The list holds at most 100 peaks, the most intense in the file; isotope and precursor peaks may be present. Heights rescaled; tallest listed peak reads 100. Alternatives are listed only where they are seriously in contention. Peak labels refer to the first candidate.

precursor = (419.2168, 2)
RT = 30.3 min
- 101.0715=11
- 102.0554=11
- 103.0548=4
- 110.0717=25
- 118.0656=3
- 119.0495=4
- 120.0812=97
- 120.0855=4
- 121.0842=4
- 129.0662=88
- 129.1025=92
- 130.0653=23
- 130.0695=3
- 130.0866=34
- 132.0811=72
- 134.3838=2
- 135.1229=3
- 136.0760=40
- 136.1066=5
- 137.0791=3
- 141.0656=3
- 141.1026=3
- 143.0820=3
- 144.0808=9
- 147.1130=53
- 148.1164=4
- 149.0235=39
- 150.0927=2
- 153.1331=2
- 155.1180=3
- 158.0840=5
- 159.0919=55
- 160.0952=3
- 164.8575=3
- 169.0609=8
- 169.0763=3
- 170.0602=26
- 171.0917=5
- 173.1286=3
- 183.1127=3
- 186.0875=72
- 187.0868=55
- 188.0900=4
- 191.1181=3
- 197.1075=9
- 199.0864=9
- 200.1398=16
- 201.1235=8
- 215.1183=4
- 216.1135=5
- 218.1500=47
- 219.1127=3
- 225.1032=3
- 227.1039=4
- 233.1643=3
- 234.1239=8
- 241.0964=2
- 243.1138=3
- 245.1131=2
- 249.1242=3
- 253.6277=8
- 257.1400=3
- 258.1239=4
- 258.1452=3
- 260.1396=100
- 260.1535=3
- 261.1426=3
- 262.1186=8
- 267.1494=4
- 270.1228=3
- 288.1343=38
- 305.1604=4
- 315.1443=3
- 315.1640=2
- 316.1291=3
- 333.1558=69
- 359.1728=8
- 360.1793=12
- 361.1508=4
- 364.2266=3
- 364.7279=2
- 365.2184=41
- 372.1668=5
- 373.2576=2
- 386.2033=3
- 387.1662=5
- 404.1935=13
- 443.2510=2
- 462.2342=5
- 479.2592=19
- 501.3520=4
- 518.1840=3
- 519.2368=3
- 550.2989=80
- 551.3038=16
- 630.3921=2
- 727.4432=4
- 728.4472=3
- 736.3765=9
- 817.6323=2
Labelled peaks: 147.1130 -> y1 +K, 218.1500 -> y2 +A, 365.2184 -> y3 +F, 479.2592 -> y4 +N, 550.2989 -> y5 +A, 736.3765 -> y6 +W, 288.1343 -> b2 +TW, 359.1728 -> b3 +A, 129.1025 -> y1-H2O, 130.0866 -> y1-NH3, 200.1398 -> y2-H2O, 201.1235 -> y2-NH3, 462.2342 -> y4-NH3, 360.1793 -> y6-NH3²⁺, 270.1228 -> b2-H2O, 260.1396 -> a2, 186.0875 -> int AN, 191.1181 -> int FA-CO, 219.1127 -> int FA, 234.1239 -> int NF-CO, 258.1239 -> int WA, 262.1186 -> int NF, 333.1558 -> int ANF, 372.1668 -> int WAN, 404.1935 -> int ANFA, 519.2368 -> int WANF, 120.0812 -> imm. F, 159.0919 -> imm. W, 121.0842 -> imm. F 13C, 148.1164 -> y1 13C, 160.0952 -> imm. W 13C, 261.1426 -> a2 13C, 551.3038 -> y5 13C
Candidate peptides:
1. TWANFAK - 0.99
Chemical formula: C40H56N10O10 | Mass error: +1.1 ppm | Matched intensity: 61% | Cleavages seen: 6 of 6 | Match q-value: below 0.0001

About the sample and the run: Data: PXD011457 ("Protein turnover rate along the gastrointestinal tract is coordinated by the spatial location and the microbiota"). The sample material stems from Mus musculus. The sample: fraction: SAX fraction pH 3. Proteolysis was carried out with trypsin. Tandem mass spectra were obtained by HCD.